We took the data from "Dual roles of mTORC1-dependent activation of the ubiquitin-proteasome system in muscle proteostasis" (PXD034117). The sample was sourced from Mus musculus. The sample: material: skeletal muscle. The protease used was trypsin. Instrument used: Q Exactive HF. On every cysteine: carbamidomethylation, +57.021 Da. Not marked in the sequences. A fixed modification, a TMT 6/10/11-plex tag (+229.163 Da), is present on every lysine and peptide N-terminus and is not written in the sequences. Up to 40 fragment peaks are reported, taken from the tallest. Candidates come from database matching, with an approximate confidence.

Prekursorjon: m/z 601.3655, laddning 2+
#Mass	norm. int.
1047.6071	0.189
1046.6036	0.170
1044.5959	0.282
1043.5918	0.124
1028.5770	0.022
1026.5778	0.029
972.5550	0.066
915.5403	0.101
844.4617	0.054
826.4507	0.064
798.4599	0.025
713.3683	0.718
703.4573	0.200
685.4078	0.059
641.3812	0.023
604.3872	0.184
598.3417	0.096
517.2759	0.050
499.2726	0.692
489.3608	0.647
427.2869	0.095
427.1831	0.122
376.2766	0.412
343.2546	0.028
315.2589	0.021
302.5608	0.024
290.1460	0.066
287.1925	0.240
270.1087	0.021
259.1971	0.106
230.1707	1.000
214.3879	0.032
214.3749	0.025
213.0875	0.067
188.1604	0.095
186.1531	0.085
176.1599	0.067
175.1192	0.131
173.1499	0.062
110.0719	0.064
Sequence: GPDVDIK (99%)
Molecular formula: C48[13C]8H94N10[15N]2O16; Monoisotopic mass: 1200.7120 Da; Precursor mass error: +3.7 ppm; Intensity explained: 71%; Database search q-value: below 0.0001; Organism: Mus musculus; Order not shown by the fragments: P2-D3
Marked peaks:
376.2766,y1
489.3608,y2
604.3872,y3
703.4573,y4
915.5403,y6
287.1925,b1
499.2726,b3
598.3417,b4
713.3683,b5
826.4507,b6
259.1971,a1
798.4599,a6
213.0875,int(PD)
427.1831,int(PDVD)
230.1707,whole tag